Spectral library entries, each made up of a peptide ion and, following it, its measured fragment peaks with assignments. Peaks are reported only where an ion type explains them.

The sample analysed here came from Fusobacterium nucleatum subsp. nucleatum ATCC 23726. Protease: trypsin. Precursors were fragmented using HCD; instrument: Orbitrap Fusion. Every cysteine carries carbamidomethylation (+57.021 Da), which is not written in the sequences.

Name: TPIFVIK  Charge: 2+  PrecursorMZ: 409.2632
[120.08,14] = imm F / [129.10,57] = y1-H2O+ / [130.09,47] = y1-NH3+
[147.11,78] = y1+ / [171.11,47] = a2+ / [181.10,4] = b2-H2O+
[183.15,100] = int(PI-CO) / [185.16,8] = int(VI-CO) / [199.11,19] = b2+
[211.14,67] = int(PI) / [213.16,5] = int(VI) / [219.15,26] = int(FV-CO)
[233.16,18] = int(IF-CO) / [242.19,10] = y2-H2O+ / [247.14,45] = int(FV)
[260.20,87] = y2+ / [261.16,63] = int(IF) / [294.18,10] = b3-H2O+
[312.19,13] = b3+ / [358.21,92] = int(PIF) / [358.74,27] = y6++
[360.23,43] = int(IFV) / [441.25,5] = b4-H2O+ / [457.28,42] = int(PIFV)
[459.26,13] = b4+ / [506.33,75] = y4+ / [540.32,4] = b5-H2O+
[619.42,42] = y5+ / [716.47,10] = y6+
Match confidence: very strong, 99%

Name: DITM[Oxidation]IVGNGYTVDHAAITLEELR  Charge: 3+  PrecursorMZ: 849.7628
[175.12,32] = y1+ / [201.12,59] = a2+ / [229.12,24] = b2+
[249.09,56] = int(TM[Oxidation]) / [288.20,31] = y2+ / [312.15,32] = b3-H2O+
[330.17,31] = b3+ / [459.19,54] = b4-H2O+ / [477.20,32] = b4+
[576.82,20] = y10++ / [760.43,58] = y6+ / [844.43,28] = y15++
[873.51,40] = y7+ / [929.97,57] = y17++ / [930.47,100] = y17++ iso1
[944.54,75] = y8+ / [979.50,44] = y18++ / [980.01,70] = y18++ iso1
[1015.57,91] = y9+ / [1152.63,58] = y10+ / [1267.67,67] = y11+
[1366.75,22] = y12+ / [1467.78,32] = y13+
Match confidence: very strong, 99%